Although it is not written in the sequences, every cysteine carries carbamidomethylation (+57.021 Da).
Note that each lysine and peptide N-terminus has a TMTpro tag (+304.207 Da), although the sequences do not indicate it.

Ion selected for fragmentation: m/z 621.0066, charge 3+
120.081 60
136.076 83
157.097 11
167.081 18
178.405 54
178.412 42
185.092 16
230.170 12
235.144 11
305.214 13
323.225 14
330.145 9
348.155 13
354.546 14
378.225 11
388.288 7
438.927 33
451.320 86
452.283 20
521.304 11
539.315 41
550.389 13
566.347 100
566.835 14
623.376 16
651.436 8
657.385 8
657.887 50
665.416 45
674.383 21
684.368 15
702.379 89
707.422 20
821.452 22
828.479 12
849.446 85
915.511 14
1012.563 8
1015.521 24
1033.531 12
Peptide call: FSYFPSYVDK
Match confidence: 99%
Formula: C78[13C]14H131N13[15N]4O23; Monoisotopic mass: 1859.9955 Da; Cleavages seen: 9 of 9; Protein: Thiosulfate sulfurtransferase/rhodanese-like domain-containing protein 2 (TSTD2, Q5T7W7); Protein positions: 332-341; Residues whose order the peaks leave open: none
Peak labels:
120.081: F immonium
136.076: Y immonium
157.097: int PS-CO
167.081: int PS-H2O
185.092: int PS
305.214: cleaved tag
330.145: int PSY-H2O
348.155: int PSY
451.320: y1
452.283: b1
521.304: b2-H2O
539.315: b2
566.347: y2
665.416: y3
674.383: a3
684.368: b3-H2O
702.379: b3
821.452: a4
828.479: y4
849.446: b4
915.511: y5
1012.563: y6
1015.521: b6-H2O
1033.531: b6

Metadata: The sample comes from Homo sapiens. Sample details: strain: HCT116; material: cell lysate; extract: soluble fraction after 48-58 °C heat gradient; multiplexed treatments: water control, O-acetyl-ADP-ribose, ADP-ribose, nicotinamide, NAD, AMP (1 mM each). Peptides were generated by digestion with trypsin. Acquired on Orbitrap Fusion Lumos with HCD.